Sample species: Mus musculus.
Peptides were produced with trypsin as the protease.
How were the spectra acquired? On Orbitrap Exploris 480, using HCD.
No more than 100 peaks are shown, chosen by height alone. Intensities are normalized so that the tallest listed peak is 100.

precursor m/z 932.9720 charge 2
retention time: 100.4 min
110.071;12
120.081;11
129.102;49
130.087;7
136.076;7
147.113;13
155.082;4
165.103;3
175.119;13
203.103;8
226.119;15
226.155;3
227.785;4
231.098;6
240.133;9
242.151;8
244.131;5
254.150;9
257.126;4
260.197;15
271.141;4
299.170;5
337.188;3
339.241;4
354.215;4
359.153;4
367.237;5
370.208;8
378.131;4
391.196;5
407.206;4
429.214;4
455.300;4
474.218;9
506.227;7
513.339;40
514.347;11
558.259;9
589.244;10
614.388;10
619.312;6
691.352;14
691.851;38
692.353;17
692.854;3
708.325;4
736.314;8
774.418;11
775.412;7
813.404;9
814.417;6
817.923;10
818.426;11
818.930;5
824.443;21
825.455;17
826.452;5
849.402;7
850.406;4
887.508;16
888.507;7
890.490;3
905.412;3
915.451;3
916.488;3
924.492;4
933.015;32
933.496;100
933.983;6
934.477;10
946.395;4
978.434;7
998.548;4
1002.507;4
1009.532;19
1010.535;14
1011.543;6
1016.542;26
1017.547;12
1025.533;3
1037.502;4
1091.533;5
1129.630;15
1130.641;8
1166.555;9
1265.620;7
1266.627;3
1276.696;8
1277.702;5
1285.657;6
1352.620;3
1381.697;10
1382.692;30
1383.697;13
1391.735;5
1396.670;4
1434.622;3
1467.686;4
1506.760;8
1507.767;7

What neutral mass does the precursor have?
The calculation (m/z − 1.00728) × 2 returns 1863.929 Da.

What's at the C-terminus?
K (lysine).

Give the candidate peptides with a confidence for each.
TEKDDFIELC[Carbamidomethyl]TPGVIK
Estimated probability: 99%

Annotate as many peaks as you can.
ion	m/z
Imm-F	120.081
y1-H2O	129.102
y1-NH3	130.087
y1	147.113
a2	203.103
b2	231.098
internal-PGV	254.150
y2	260.197
internal-KDD	359.153
internal-PGVI	367.237
internal-DDF	378.131
b4	474.218
internal-KDDF	506.227
y5	513.339
y5 isotope	514.347
b5	589.244
y6	614.388
b6	736.314
y7	774.418
y14 2+	817.923
y14 2+ isotope	818.426
y14 2+ 2nd isotope	818.930
b7	849.402
b7 isotope	850.406
y8	887.508
y8 isotope	888.507
b8	978.434
y9-H2O	998.548
y9	1016.542
y9 isotope	1017.547
b9	1091.533
y10	1129.630
y10 isotope	1130.641
y11	1276.696
y11 isotope	1277.702
b11	1352.620
y12	1391.735
y13	1506.760
y13 isotope	1507.767

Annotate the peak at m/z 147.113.
m/z 147.113 represents y1, namely the last residue (K), charge 1+.

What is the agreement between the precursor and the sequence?
+0.3 ppm, based on a calculated m/z of 932.9717.